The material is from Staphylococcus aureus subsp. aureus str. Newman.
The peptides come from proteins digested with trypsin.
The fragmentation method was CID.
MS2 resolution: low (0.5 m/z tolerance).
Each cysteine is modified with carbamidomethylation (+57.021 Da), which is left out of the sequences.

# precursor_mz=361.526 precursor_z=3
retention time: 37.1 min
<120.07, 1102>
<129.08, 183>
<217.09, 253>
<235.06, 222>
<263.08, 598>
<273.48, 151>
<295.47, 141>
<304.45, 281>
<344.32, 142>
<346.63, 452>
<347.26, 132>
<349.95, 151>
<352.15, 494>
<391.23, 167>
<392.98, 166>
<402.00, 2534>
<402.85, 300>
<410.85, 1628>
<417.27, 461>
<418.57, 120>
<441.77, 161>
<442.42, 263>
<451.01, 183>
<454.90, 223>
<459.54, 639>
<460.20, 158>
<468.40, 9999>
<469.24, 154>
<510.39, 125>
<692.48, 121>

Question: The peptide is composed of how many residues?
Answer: It contains 9 residues.

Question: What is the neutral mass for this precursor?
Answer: Computed: 1081.556 Da. Method: (m/z − 1.00728) × 3.

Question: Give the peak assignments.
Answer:
  120.07 F immonium
  235.06 a2
  263.08 b2
  346.63 y6++
  402.00 y7-H2O++ or y7-NH3++
  417.27 y4
  468.40 y8++

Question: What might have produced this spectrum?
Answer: FDQFKGNVK, probability 0.99

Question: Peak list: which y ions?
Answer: y4, y6 and y8.

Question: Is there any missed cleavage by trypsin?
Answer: 1 skipped, after K5.

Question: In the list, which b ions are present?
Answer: b2.